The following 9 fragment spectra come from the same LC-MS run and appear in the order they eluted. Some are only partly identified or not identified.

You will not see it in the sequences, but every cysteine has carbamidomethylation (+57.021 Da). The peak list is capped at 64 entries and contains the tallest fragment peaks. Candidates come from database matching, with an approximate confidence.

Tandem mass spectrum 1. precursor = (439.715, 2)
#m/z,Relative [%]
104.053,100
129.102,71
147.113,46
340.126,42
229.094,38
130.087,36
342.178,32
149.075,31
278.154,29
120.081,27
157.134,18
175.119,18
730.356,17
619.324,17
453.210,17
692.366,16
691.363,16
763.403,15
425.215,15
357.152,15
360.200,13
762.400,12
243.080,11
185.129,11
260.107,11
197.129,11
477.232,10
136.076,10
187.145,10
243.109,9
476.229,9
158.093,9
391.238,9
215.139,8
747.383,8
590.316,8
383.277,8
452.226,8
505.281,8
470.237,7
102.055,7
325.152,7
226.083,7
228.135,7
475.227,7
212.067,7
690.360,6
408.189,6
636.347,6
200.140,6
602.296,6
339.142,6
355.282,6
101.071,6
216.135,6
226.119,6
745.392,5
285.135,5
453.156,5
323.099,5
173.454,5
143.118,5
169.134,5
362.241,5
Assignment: MQNNLMK
Est. probability: 99%
Monoisotopic mass: 877.4150 Da
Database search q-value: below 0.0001
Neutral mass: 877.415 Da
Peaks accounted for:
imm. Q 101.071
imm. M 104.053
y1-H2O 129.102
y1-NH3 130.087
y1 147.113
b2-NH3 243.080
b2 260.107
y2 278.154
NNL internal 342.178
QNN internal 357.152
y3 391.238
QNNL internal 470.237
y4 505.281
y5-NH3 602.296
y5 619.324
y6-NH3 730.356
y6 747.383

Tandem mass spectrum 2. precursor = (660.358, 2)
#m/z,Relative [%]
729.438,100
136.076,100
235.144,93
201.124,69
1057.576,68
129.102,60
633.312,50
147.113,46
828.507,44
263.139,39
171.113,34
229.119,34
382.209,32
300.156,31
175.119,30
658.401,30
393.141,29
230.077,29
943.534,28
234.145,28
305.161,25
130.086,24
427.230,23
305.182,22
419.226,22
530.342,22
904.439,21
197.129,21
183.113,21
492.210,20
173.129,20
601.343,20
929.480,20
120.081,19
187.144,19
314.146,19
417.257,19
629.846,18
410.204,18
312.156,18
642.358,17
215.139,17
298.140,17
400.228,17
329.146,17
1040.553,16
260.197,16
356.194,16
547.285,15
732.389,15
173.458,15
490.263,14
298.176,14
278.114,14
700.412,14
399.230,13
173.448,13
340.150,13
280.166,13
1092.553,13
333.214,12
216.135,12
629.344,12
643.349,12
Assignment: VYNDVAQLNRK
Est. probability: 99%
Monoisotopic mass: 1318.6993 Da
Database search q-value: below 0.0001
Neutral mass: 1318.701 Da
Peaks accounted for:
y1-H2O 129.102
y1-NH3 130.086
imm. Y 136.076
y1 147.113
a2 235.144
b2 263.139
NDV internal 329.146
QLN internal 356.194
YND internal 393.141
y3-NH3 400.228
y3 417.257
AQLN internal 427.230
b4 492.210
y4 530.342
y5 658.401
y6 729.438
y7 828.507
y8 943.534
y9-NH3 1040.553
y9 1057.576

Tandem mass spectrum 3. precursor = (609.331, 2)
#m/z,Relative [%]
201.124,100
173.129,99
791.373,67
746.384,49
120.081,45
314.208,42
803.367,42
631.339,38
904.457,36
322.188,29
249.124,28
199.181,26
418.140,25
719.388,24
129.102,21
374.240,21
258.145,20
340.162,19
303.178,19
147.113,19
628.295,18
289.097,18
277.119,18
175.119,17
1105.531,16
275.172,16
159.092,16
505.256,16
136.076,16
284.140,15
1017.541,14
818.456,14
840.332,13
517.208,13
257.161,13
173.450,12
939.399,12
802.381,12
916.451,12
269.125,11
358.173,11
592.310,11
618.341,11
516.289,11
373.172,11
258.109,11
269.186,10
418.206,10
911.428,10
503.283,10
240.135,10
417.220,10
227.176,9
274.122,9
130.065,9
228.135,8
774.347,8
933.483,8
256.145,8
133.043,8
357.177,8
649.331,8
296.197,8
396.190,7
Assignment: SLLLCGAEVQK
Est. probability: 99%
Monoisotopic mass: 1216.6486 Da
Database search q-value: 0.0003
Neutral mass: 1216.647 Da
Peaks accounted for:
y1-H2O 129.102
imm. C(cam) 133.043
y1 147.113
a2 173.129
b2 201.124
y2-H2O 257.161
GAE internal 258.109
y2-NH3 258.145
y2 275.172
CGA internal 289.097
b3-H2O 296.197
b3 314.208
EVQ internal 357.177
y3 374.240
y7++ 396.190
CGAE internal 418.140
y4 503.283
y6 631.339
y7-NH3 774.347
y7 791.373
y8 904.457
y9 1017.541
Looks chimeric with: GGTAAIPGPFGSGK, 2+, precursor 608.82. Ions: b5 358.173, y6 592.310, y7 649.331, y8 746.384

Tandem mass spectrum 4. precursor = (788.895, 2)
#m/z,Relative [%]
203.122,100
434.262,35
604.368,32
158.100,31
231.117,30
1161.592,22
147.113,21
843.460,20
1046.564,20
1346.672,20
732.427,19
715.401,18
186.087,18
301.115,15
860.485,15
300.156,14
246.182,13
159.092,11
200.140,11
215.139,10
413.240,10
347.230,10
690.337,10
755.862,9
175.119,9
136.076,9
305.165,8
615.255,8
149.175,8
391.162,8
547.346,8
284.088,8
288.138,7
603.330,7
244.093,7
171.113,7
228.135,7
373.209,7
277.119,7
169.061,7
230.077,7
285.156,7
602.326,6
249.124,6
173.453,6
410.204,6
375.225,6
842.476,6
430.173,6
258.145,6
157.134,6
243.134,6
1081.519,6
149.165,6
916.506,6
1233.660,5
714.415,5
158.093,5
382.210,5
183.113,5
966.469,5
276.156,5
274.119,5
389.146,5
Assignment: MVGQDWQQGISTVK
Est. probability: 99%
Monoisotopic mass: 1575.7715 Da
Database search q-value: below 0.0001
Neutral mass: 1575.775 Da
Peaks accounted for:
y1 147.113
GQ-CO internal 158.093
imm. W 159.092
GI internal 171.113
GQ internal 186.087
a2 203.122
b2 231.117
QD internal 244.093
y2 246.182
GIS internal 258.145
VGQ internal 285.156
b3 288.138
GQD internal 301.115
y3 347.230
QDW internal 430.173
y4 434.262
y5 547.346
y6 604.368
y7-H2O 714.415
y7-NH3 715.401
y7 732.427
y8-H2O 842.476
y8-NH3 843.460
y8 860.485
y9 1046.564
y10 1161.592
y12 1346.672

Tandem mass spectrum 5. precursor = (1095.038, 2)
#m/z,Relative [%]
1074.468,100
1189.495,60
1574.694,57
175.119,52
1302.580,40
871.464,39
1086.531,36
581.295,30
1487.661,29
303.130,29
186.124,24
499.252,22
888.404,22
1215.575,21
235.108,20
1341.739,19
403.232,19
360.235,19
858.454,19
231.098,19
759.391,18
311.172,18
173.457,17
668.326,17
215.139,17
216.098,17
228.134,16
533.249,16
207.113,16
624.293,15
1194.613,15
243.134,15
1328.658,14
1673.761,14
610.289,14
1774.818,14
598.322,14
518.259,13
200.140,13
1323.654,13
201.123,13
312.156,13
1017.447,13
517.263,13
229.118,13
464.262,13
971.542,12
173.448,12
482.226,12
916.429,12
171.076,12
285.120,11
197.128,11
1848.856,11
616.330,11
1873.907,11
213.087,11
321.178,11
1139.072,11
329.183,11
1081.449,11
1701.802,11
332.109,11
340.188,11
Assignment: NVKFDEQLEGINFHDIDR
Est. probability: 90%
Monoisotopic mass: 2188.0549 Da
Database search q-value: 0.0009
Neutral mass: 2188.061 Da
Peaks accounted for:
y1 175.119
a2 186.124
y3 403.232
y4 518.259
y7 916.429
y9 1086.531
y10 1215.575
y11 1328.658

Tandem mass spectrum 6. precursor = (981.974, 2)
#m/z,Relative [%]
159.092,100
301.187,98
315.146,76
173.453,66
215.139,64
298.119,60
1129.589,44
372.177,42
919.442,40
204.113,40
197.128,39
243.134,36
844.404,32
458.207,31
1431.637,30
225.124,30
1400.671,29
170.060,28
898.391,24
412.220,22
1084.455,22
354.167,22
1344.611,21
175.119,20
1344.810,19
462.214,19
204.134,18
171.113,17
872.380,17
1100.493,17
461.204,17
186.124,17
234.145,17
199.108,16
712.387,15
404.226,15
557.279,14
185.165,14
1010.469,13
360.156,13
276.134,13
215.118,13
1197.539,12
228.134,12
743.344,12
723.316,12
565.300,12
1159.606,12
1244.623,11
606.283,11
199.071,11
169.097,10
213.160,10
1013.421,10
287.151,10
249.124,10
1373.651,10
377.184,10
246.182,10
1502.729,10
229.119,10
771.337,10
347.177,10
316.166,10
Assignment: WQFTPTMQVGDEIEPGK
Est. probability: 35%
Close rivals: WQFTPTMQVGEEVEPGK (25%)
Different peptides fit this precursor.
Neutral mass: 1961.933 Da
Peaks accounted for (best match):
imm. W 159.092
y2-H2O 186.124
y2 204.134
a2 287.151
b2-NH3 298.119
y3 301.187
b2 315.146
EIE-H2O internal 354.167
EIE internal 372.177
QFT internal 377.184
y4-H2O 412.220
PTMQ internal 458.207
b3 462.214
PTMQV internal 557.279
y8 844.404
y13 1400.671

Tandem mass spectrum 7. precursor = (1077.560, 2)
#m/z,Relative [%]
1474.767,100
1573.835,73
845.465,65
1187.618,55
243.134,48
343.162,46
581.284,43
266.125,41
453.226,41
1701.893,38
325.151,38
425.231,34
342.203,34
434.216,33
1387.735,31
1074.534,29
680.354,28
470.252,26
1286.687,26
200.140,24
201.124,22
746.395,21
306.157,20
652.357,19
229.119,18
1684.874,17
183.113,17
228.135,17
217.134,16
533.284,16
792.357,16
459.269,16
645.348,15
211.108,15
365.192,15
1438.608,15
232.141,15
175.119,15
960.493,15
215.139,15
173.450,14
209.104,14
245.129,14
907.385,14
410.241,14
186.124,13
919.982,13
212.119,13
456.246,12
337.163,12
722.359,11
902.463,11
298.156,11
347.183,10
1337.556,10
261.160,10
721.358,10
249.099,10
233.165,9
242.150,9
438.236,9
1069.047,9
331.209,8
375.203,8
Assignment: FPAHQVSTVLNDVTWQVGR
Est. probability: 99%
Monoisotopic mass: 2153.1018 Da
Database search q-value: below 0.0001
Neutral mass: 2153.105 Da
Peaks accounted for:
y1 175.119
TV-H2O internal 183.113
QV-CO internal 200.140
TV internal 201.124
AH internal 209.104
a2 217.134
QV internal 228.135
y2 232.141
b2 245.129
HQ internal 266.125
b3-H2O 298.156
PAH internal 306.157
y3 331.209
AHQ internal 337.163
HQV internal 365.192
a4 425.231
PAHQ internal 434.216
b4 453.226
y4 459.269
PAHQV internal 533.284
b5 581.284
y5 645.348
a6 652.357
b6 680.354
y6 746.395
y7 845.465
y16++ 919.982
y8 960.493
prec-NH3++ 1069.047
y9 1074.534
y10 1187.618
y11 1286.687
y12 1387.735
y13 1474.767
y14 1573.835
y15-NH3 1684.874
y15 1701.893
Looks chimeric with: EVNIFLTSDDLDCNEELK, 2+, precursor 1077.50. Ions: b2 229.119, b3 343.162, b4 456.246, y6 792.357, y7 907.385, y11 1337.556, y12 1438.608

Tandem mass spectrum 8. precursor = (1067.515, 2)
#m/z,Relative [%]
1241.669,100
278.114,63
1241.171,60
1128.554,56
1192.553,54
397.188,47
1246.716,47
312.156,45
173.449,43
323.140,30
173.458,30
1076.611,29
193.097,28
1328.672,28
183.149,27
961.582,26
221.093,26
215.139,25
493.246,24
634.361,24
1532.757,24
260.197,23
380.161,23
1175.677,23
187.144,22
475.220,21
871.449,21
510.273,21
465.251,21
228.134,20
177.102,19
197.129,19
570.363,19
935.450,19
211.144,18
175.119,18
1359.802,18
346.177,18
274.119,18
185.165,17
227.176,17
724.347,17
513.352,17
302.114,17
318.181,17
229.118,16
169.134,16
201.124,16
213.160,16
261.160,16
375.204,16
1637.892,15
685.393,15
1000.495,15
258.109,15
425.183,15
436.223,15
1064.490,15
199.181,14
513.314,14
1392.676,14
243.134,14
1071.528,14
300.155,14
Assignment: GYGFLGFSIGAEGEDNM(ox)ILK
Est. probability: 90%
Monoisotopic mass: 2133.0089 Da
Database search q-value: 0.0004
Neutral mass: 2133.015 Da
Peaks accounted for:
a2 193.097
b2 221.093
y2 260.197
b3 278.114
a4 397.188
b4 425.183
y5-CH4SO 570.363
y5 634.361
y6-CH4SO 685.393
b7-H2O 724.347
y8-CH4SO 871.449
y8 935.450
y9-CH4SO 1000.495
y9 1064.490
y10-CH4SO 1071.528
y11-CH4SO 1128.554
y11 1192.553
y13-CH4SO 1328.672
y13 1392.676
y15-CH4SO 1532.757

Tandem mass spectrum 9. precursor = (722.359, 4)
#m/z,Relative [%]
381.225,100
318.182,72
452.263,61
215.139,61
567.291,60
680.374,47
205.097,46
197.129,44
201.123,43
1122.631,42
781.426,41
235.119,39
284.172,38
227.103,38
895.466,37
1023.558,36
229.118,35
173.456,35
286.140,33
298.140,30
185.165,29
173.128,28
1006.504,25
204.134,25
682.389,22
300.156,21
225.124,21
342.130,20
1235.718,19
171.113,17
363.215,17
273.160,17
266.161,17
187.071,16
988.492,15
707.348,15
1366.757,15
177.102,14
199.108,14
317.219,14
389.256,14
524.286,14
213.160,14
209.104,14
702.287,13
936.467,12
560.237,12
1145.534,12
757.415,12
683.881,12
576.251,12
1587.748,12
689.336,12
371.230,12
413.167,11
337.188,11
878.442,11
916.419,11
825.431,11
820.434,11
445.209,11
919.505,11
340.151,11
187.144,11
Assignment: FGIVEGLMTTIHAYTNDQNTLDAPHK
Est. probability: 90%
Monoisotopic mass: 2885.4018 Da
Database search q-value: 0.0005
Neutral mass: 2885.407 Da
Peaks accounted for:
a2 177.102
b2 205.097
y2-H2O 266.161
y2 284.172
VEG internal 286.140
EGL internal 300.156
b3 318.182
y3-H2O 363.215
y3 381.225
y4 452.263
y5 567.291
y6 680.374
y7 781.426
y8-NH3 878.442
y8 895.466
y9-NH3 1006.504
y14 1587.748

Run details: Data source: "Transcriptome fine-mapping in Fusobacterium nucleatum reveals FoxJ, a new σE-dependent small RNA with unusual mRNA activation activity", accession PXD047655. Organism: Fusobacterium nucleatum subsp. nucleatum ATCC 23726. Experimental condition: strain: ATCC 23726; material: cells; genome: NZ_CP028109.1. The proteins were cleaved with trypsin. Acquired on Orbitrap Fusion with HCD.